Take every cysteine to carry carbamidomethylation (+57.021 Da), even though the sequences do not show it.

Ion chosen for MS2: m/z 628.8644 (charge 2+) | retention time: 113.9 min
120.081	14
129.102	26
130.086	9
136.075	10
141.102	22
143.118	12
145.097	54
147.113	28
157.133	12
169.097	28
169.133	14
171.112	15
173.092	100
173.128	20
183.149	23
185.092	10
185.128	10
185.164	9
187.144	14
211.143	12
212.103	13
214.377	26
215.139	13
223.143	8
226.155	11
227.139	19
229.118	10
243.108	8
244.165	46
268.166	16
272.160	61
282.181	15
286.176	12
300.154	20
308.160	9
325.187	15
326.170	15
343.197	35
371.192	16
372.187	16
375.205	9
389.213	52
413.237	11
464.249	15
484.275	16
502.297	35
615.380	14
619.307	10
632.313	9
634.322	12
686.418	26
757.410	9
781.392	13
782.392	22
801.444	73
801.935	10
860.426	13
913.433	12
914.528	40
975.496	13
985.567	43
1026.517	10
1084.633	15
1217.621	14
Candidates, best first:
1) TAVAIDAILNQK | 0.65
2) TAVAIDAIINQK | 0.30
The I/L forms fit the peaks equally well.
Marked peaks (best match): [(129.102, "y1-H2O"), (130.086, "y1-NH3"), (143.118, "AV-CO internal"), (145.097, "a2"), (147.113, "y1"), (157.133, "AI-CO internal"), (171.112, "AV internal"), (173.092, "b2"), (185.128, "AI internal"), (229.118, "ID internal"), (243.108, "NQ internal"), (244.165, "a3"), (272.160, "b3"), (300.154, "AID internal"), (325.187, "b4-H2O"), (343.197, "b4"), (371.192, "AIDA internal"), (372.187, "y3-NH3"), (389.213, "y3"), (413.237, "IDAI internal"), (502.297, "y4"), (615.380, "y5"), (686.418, "y6"), (801.444, "y7"), (914.528, "y8"), (985.567, "y9"), (1084.633, "y10")]

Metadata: Protein cleavage by trypsin.